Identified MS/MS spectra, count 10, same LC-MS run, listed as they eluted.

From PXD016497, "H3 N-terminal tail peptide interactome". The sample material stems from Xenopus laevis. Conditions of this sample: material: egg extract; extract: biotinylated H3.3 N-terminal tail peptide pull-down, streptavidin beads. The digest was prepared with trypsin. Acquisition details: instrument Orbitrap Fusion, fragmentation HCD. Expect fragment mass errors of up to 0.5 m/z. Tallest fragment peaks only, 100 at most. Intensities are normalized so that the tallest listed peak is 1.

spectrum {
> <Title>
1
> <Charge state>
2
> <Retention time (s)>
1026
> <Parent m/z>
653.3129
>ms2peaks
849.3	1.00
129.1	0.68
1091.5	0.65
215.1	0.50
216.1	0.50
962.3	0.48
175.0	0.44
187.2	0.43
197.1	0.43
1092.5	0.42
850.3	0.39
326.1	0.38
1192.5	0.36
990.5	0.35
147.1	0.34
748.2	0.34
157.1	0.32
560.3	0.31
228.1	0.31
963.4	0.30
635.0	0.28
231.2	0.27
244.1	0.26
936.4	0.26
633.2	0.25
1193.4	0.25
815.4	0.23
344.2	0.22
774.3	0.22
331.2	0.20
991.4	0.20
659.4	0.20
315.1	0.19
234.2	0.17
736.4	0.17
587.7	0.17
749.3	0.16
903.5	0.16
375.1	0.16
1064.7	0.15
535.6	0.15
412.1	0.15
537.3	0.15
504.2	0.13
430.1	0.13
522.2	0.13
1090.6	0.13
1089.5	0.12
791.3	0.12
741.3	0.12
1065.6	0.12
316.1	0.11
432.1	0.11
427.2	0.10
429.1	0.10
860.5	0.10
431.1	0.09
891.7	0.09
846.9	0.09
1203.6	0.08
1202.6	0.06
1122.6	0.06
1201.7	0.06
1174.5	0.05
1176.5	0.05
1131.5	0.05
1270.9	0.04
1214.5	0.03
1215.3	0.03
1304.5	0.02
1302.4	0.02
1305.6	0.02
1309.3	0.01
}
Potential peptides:
1. ITELTDEEAER, probability 99%
Explained peaks:
y1	175.0
y3	375.1
y4	504.2
y5	633.2
y6	748.2
y7	849.3
y8	962.3
y9	1091.5
y10	1192.5
b2	215.1
b3	344.2
b10	1131.5
y1-H2O	157.1
y9-H2O++	537.3
y10-H2O	1174.5
b2-H2O	197.1
b3-H2O	326.1
a2	187.2
a4	429.1
a7	774.3
y6 13C	749.3
y7 13C	850.3
y8 13C	963.4
y9 13C	1092.5
y10 13C	1193.4

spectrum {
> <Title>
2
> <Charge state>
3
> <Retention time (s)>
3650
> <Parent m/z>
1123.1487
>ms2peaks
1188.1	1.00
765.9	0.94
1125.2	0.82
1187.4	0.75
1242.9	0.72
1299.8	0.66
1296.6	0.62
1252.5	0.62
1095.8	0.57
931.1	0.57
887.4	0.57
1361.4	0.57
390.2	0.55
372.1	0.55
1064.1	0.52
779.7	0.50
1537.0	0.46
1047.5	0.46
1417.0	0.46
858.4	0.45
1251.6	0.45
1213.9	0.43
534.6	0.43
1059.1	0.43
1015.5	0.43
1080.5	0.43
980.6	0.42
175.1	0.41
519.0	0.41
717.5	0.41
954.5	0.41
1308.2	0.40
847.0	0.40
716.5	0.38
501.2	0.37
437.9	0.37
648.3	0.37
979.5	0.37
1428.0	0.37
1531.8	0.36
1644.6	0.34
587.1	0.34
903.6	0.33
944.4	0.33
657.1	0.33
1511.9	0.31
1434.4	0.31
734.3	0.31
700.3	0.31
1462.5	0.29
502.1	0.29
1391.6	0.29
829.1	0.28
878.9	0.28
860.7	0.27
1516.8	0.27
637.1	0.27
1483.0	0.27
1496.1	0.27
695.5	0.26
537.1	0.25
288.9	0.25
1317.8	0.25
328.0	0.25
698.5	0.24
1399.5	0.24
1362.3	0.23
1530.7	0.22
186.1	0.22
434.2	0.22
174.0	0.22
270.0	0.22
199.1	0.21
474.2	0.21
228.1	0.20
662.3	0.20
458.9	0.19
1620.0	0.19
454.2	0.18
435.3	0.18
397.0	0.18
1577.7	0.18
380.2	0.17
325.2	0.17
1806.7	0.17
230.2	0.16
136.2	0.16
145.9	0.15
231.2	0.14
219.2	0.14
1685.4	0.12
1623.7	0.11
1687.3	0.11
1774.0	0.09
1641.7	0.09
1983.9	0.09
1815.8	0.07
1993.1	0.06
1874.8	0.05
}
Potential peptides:
1. [+42.0106]-MDTEQSMEGQTQVSENPHSEYGLTENVER, probability 99%
Explained peaks:
y1	175.1
y9	1080.5
y11	1296.6
y12++	717.5
y13	1530.7
y13++	765.9
y14	1644.6
y15	1774.0
y15++	887.4
y16++	931.1
y17++	980.6
y21++	1187.4
y23++	1317.8
y24++	1361.4
b1	174.0
b2	288.9
b3	390.2
b4	519.0
b6	734.3
b26++	1483.0
b4-H2O	501.2
b12-NH3	1391.6
a1	145.9
imm Y	136.2

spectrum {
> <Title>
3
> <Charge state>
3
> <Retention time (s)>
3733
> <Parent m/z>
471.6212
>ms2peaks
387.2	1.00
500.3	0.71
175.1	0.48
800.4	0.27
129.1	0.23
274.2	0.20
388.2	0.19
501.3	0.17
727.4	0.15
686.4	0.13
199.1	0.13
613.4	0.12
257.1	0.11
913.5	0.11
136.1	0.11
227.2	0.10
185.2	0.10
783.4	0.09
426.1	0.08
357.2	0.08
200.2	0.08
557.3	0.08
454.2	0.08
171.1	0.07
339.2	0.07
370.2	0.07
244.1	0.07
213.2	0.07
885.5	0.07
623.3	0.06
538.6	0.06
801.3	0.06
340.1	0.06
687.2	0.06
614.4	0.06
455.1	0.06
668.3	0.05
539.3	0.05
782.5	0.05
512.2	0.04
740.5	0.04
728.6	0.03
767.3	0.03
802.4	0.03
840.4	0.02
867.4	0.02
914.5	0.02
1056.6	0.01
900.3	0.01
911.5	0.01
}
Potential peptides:
1. KIDLSENLILVR, probability 99%
Explained peaks:
y1	175.1
y2	274.2
y3	387.2
y4	500.3
y5	613.4
y6	727.4
y9	1056.6
b3	357.2
b5	557.3
b6	686.4
b7	800.4
b8	913.5
y2-NH3	257.1
y3-NH3	370.2
b3-H2O	339.2
b5-H2O	539.3
b6-H2O	668.3
b7-NH3	783.4
y3 13C	388.2
y4 13C	501.3
y5 13C	614.4
b6 13C	687.2
y6 13C	728.6
b7 13C	801.3
b8 13C	914.5

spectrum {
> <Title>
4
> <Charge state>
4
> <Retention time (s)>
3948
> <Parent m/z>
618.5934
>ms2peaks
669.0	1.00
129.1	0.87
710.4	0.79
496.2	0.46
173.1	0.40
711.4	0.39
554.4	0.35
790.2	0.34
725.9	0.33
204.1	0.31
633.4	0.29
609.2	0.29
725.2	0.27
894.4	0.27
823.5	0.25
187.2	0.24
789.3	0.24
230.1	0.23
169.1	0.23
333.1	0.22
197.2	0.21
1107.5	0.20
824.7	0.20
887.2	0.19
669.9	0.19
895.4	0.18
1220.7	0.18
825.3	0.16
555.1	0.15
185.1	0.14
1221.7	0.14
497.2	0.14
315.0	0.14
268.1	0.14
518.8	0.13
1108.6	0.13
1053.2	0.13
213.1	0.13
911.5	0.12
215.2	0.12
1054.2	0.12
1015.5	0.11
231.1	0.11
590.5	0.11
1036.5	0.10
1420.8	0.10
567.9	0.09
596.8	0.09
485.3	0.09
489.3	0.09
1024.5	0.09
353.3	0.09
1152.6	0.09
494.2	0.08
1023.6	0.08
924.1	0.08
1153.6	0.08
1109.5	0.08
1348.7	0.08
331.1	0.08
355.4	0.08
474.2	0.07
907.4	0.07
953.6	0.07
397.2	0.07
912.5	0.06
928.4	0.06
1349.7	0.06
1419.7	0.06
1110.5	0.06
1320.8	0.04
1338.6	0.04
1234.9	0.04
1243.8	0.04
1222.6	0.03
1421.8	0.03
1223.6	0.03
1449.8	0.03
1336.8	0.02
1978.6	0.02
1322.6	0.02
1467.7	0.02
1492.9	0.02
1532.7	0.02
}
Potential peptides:
1. TKPVAGSLRPEEALQALTIYEGK, probability 99%
Explained peaks:
y2	204.1
y3	333.1
y4	496.2
y5	609.2
y6	710.4
y7	823.5
y8	894.4
y19++	1023.6
b2	230.1
b6	554.4
b12++	633.4
b13	1336.8
b13++	669.0
b14	1449.8
b14++	725.9
b15++	789.3
b16++	825.3
y1-H2O	129.1
y2-NH3	187.2
b2-NH3	213.1
y4 13C	497.2
y6 13C	711.4
y8 13C	895.4

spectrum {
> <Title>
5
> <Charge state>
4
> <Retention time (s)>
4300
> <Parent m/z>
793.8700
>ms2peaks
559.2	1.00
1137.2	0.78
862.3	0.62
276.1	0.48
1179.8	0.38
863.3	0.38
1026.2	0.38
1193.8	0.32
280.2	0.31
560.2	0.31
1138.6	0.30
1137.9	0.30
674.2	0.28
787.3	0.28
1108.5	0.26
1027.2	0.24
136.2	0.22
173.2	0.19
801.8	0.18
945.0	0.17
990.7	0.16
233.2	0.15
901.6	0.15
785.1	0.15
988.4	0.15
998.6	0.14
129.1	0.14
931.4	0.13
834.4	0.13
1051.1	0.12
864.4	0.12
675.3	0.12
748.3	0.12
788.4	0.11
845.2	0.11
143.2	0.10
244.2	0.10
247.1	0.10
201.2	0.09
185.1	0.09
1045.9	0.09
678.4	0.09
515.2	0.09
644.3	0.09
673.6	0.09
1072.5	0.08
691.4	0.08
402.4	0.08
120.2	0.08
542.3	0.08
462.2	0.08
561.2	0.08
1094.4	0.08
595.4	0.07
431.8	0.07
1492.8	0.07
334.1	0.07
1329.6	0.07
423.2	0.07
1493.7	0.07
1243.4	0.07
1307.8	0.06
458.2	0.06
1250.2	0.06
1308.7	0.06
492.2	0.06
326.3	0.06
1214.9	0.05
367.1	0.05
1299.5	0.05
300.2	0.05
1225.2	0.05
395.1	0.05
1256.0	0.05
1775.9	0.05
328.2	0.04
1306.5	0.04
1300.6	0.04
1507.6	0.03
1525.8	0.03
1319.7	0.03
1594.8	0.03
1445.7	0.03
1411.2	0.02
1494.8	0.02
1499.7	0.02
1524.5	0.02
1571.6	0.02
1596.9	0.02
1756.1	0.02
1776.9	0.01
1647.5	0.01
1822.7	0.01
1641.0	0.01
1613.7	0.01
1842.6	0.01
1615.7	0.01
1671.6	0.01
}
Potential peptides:
1. RFEEEGNPYYSSARLWDDGIIDPADTR, probability 99%
Explained peaks:
y2	276.1
y4	462.2
y5	559.2
y5++	280.2
y6	674.2
y7	787.3
y10	1072.5
y18++	1026.2
b5	691.4
b6	748.3
b7	862.3
b7++	431.8
b17++	1051.1
b18++	1108.5
b19++	1137.2
b20++	1193.8
b21++	1250.2
b22++	1307.8
b7-NH3	845.2
a1	129.1
a8	931.4
a9	1094.4
imm F	120.2
imm Y	136.2
y5 13C	560.2
y6 13C	675.3
y7 13C	788.4
b7 13C	863.3

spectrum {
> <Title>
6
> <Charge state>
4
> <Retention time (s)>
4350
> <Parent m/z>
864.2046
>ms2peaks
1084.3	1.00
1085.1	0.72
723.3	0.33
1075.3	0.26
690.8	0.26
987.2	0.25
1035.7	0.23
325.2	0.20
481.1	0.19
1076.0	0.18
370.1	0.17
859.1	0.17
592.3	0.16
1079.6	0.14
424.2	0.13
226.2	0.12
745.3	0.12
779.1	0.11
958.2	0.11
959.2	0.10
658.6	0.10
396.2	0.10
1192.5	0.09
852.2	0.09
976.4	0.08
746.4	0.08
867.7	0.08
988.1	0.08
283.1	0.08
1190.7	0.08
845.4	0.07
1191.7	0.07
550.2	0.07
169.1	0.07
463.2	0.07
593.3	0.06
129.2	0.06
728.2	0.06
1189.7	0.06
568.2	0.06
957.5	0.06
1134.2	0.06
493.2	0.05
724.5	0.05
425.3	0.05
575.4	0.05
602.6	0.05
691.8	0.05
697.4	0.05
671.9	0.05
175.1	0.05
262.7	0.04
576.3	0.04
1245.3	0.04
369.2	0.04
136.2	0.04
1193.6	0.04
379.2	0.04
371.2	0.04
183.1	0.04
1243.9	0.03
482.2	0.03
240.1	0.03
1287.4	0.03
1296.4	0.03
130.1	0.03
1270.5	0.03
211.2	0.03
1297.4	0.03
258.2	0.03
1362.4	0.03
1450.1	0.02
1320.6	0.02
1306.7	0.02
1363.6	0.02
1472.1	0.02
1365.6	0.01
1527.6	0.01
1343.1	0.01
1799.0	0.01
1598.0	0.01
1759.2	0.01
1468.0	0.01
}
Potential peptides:
1. [-17.0265]-QSGPQSQPAPLNVPPPAAPVLGTINDENRRPPR, probability 90%
Explained peaks:
y1	175.1
y3	369.2
y15++	867.7
y18++	987.2
y18+++	658.6
y19++	1035.7
y19+++	690.8
y20++	1084.3
y20+++	723.3
y22++	1190.7
b5	481.1
b6	568.2
y20-H2O++	1075.3
b6-H2O	550.2
b13-NH3	1270.5
b18-H2O++	852.2
a4	325.2
b5 13C	482.2

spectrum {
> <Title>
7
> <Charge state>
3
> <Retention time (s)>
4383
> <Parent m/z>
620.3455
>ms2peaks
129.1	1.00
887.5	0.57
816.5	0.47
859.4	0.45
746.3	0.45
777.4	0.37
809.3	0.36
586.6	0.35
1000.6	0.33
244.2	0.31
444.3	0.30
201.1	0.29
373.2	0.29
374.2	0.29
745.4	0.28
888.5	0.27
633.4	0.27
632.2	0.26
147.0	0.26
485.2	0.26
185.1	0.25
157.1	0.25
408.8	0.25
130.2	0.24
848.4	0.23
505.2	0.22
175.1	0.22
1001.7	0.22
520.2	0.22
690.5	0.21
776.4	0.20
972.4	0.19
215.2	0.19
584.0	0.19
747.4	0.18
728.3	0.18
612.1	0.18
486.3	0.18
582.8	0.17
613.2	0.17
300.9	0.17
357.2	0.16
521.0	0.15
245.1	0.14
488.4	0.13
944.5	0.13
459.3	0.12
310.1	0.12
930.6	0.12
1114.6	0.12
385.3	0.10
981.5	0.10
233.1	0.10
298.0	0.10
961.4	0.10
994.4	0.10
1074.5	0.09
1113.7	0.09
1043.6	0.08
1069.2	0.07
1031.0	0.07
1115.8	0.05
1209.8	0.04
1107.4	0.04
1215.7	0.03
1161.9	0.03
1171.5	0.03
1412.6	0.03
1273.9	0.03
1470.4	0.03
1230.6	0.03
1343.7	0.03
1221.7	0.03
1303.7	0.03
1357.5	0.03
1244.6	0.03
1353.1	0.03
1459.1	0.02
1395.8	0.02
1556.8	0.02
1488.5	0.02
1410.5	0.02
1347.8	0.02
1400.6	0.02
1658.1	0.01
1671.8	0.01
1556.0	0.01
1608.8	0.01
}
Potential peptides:
1. LKDEEMIIAALDKLEK, probability 99%
Explained peaks:
y1	147.0
y5	632.2
y6	745.4
y6++	373.2
y7	816.5
y7++	408.8
y8	887.5
y8++	444.3
y9	1000.6
y10	1113.7
y11	1244.6
y14++	809.3
y15+++	582.8
b3	357.2
b6	746.3
b7	859.4
b8	972.4
b9	1043.6
b10	1114.6
y1-H2O	129.1
b6-H2O	728.3
b15-NH3++ or b15-H2O++	848.4
b6 13C	747.4
y8 13C	888.5
y9 13C	1001.7
b10 13C	1115.8

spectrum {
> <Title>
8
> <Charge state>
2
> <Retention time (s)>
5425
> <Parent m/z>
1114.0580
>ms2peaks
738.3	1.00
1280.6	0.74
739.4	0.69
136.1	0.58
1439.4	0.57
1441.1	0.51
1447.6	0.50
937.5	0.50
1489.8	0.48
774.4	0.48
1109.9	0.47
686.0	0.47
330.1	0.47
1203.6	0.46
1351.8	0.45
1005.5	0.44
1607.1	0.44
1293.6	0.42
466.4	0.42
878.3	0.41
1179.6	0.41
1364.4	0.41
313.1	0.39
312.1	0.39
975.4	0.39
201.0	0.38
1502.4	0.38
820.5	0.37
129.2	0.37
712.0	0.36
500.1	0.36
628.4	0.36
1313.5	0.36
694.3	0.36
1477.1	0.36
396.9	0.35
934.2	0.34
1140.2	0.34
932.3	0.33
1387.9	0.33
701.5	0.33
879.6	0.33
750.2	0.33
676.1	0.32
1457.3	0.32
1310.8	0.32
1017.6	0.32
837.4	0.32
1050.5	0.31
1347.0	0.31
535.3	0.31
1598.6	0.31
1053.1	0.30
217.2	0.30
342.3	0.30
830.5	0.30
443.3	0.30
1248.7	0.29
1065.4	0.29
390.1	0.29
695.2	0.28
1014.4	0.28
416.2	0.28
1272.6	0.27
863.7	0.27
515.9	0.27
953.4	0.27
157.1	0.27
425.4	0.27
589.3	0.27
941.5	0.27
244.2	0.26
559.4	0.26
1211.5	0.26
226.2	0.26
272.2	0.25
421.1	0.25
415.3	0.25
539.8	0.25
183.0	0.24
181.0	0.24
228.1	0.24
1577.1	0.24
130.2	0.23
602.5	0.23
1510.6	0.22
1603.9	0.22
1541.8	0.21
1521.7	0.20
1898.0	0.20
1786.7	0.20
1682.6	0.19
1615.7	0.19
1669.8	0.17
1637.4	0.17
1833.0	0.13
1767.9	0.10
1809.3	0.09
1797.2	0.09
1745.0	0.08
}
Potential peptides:
1. ESILVNGYALNCIVGSQSMTK, probability 90%
Explained peaks:
y7	738.3
y8	837.4
y12	1280.6
y13	1351.8
y18	1898.0
b2	217.2
b3	330.1
b4	443.3
b14	1489.8
y1-H2O	129.2
y17-NH3	1767.9
b3-H2O	312.1
b16-H2O	1615.7
a4	415.3
a6	628.4
imm Y	136.1

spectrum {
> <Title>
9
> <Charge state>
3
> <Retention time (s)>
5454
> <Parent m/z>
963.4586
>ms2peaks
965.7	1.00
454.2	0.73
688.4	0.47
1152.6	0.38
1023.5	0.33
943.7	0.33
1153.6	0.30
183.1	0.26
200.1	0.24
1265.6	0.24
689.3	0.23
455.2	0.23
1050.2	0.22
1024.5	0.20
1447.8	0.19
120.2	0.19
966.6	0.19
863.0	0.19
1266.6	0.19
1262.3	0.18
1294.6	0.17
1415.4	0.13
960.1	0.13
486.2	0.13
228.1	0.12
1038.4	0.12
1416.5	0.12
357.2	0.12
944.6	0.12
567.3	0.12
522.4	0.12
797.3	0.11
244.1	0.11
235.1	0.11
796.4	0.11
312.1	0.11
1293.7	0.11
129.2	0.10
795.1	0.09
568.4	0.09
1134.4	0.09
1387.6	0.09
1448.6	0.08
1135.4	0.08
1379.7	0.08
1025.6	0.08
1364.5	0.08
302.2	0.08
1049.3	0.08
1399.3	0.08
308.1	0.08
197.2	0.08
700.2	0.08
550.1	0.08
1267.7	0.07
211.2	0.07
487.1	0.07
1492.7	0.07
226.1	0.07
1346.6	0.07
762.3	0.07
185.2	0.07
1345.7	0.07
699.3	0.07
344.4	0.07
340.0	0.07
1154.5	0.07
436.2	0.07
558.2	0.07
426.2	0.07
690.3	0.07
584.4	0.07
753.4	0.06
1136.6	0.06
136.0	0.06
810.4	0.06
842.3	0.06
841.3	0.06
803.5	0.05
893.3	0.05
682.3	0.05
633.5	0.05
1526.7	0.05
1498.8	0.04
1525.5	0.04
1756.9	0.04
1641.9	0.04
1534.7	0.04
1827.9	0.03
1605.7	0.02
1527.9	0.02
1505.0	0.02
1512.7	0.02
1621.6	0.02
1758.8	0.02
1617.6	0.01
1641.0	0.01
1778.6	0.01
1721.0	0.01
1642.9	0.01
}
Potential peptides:
1. QVENIDDFTADDFLIEGYDPHPPIK, probability 98%
Explained peaks:
y4	454.2
y6	688.4
y7	803.5
y9	1023.5
y10	1152.6
y11	1265.6
y11++	633.5
y18++	1038.4
b2	228.1
b6	699.3
y1-H2O	129.2
y4-H2O	436.2
y10-H2O	1134.4
b2-NH3	211.2
b3-NH3	340.0
b7-H2O	796.4
b7-NH3	797.3
b13-H2O	1492.7
b14-H2O	1605.7
a2	200.1
y3 or b3	357.2
b5-NH3 or b10++	567.3
imm F	120.2
imm Y	136.0
y4 13C	455.2
y6 13C	689.3
y9 13C	1024.5
y10 13C	1153.6

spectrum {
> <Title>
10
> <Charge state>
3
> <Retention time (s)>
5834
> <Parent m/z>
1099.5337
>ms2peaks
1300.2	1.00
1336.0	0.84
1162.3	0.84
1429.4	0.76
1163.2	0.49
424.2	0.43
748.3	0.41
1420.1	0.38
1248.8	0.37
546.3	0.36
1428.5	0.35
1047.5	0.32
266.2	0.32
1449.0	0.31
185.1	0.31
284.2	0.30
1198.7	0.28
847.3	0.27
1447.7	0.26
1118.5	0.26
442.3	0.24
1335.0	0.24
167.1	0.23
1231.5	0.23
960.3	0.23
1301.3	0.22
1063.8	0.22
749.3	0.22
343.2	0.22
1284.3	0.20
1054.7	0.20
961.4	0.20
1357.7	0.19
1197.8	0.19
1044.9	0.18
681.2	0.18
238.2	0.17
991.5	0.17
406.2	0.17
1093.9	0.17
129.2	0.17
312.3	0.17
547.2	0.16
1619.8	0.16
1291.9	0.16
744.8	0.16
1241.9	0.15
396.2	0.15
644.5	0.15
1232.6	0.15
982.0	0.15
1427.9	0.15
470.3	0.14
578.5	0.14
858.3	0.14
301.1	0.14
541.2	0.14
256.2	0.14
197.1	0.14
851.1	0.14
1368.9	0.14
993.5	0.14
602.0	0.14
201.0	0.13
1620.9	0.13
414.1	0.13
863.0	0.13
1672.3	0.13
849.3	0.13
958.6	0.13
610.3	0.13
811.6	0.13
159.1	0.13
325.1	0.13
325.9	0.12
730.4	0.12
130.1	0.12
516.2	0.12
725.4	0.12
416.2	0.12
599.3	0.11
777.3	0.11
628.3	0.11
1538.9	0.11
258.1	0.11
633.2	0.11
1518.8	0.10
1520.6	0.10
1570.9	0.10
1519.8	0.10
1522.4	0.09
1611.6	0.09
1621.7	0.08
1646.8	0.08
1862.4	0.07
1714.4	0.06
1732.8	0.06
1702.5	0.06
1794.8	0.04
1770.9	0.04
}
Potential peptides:
1. GTPSVWACTAGGTFNNITASEISALVSDNREK, probability 99%
Explained peaks:
y4	546.3
y6	748.3
y7	847.3
y10	1118.5
y11	1231.5
y13	1447.7
y14	1518.8
y15	1619.8
y16	1732.8
y16+++	578.5
y19++	1054.7
y22++	1162.3
y23++	1197.8
y26++	1335.0
y27++	1428.5
b3	256.2
b5	442.3
b6	628.3
y2-H2O	258.1
b4-H2O	325.1
b7-H2O	681.2
y3-H2O or a5	414.1
y7++ or b5-H2O	424.2
y9++ or b11++	516.2
b6-H2O or y17-H2O+++	610.3
imm W	159.1
y4 13C	547.2
y6 13C	749.3
y11 13C	1232.6
y14 13C	1519.8
y15 13C	1620.9